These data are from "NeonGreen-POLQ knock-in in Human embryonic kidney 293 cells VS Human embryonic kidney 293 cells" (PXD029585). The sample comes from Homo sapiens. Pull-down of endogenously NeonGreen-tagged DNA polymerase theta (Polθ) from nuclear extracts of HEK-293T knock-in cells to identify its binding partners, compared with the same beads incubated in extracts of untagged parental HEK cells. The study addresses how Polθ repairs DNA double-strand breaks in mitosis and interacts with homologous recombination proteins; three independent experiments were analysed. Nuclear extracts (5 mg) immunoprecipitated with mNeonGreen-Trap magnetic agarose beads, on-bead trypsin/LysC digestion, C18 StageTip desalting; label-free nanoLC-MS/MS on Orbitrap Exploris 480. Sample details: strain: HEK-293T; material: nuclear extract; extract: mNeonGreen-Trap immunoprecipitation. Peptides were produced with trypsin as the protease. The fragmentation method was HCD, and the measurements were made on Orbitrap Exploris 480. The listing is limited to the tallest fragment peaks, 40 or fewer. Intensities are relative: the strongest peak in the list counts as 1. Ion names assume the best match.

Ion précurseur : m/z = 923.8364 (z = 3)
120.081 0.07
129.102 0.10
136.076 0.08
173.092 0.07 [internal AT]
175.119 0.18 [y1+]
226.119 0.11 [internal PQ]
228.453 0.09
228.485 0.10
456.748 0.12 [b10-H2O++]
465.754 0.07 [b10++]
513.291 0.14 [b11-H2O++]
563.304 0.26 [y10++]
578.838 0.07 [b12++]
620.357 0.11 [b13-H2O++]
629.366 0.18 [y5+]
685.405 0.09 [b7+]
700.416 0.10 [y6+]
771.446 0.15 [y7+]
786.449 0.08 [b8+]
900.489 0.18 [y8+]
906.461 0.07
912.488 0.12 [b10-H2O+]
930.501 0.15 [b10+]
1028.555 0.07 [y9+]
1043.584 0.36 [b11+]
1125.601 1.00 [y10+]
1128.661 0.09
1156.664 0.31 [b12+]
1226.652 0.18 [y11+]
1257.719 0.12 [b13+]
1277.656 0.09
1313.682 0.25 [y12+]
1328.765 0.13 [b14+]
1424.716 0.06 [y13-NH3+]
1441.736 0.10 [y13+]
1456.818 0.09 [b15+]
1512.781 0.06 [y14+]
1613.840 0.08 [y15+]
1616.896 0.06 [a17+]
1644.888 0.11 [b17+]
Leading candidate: RLSSLGATGSLITAQSTPQEAANQLVR
How sure: 99%
Modified residues: none
Elemental formula: C116H201N37O41
Theoretical neutral mass: 2768.4781 Da
Matched intensity: 88%
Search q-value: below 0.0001
Observed mass: 2768.487 Da
Order not fixed by the main ion series: R1-A7, G9-S10, N23-V26